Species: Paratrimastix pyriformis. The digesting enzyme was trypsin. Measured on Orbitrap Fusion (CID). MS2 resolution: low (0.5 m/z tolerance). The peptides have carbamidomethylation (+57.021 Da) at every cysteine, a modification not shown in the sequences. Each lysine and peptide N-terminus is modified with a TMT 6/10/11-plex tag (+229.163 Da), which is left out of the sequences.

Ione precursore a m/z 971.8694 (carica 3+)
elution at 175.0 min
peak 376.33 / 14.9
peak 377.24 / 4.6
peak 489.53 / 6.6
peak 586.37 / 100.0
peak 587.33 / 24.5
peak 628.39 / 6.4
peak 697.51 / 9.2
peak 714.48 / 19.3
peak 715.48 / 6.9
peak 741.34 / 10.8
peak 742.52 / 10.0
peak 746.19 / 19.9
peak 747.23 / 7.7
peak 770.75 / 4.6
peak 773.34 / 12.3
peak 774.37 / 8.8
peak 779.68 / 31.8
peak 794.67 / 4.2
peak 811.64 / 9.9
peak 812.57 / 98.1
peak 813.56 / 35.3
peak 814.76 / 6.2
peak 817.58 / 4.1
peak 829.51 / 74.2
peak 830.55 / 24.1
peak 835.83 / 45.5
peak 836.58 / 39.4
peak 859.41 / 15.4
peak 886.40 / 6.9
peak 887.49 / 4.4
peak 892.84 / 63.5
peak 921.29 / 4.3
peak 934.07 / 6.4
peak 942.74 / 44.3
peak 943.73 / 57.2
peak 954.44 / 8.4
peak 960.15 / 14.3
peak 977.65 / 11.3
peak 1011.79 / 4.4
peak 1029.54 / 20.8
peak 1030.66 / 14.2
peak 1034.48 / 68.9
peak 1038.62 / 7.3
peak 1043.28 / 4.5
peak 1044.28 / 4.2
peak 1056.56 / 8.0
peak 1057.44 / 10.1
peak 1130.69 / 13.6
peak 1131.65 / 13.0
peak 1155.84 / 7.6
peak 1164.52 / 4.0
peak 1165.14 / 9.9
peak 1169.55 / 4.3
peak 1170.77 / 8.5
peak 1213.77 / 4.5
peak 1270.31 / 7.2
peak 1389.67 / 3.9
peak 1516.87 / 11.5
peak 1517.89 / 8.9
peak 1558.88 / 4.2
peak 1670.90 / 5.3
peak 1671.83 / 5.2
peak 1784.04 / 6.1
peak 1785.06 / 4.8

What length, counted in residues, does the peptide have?
22 residues in total.

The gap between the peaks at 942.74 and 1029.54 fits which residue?
A gap of 86.80 fits serine (S), residue mass 87.03.

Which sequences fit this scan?
GILDLAPECTEELLTSIDQPLK
Confidence: secure, 99%
Other candidates: none

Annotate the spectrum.
ion	m/z
y3	586.37
b6	812.57
y5	829.51
b14^2	892.84
b13^2	835.83
y6	942.74
b6 M+1	813.56
b12^2	779.68
y3 M+1	587.33
y5 M+1	830.55
y7	1029.54
y4	714.48
y1	376.33
y7 M+1	1030.66
y8	1130.69
b16-H2O^2	977.65
b5	741.34
y4-NH3	697.51
b19-H2O^2	1155.84
b8	1038.62
y4 M+1	715.48
y2	489.53
b4	628.39
b15-H2O^2	934.07
b14	1784.04
b13	1670.90
b13 M+1	1671.83
b14 M+1	1785.06
y1 M+1	377.24
b19^2	1164.52

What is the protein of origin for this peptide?
F-actin-capping protein subunit beta (PAPYR_4330, A0ABQ8UK54), residues 26 to 47.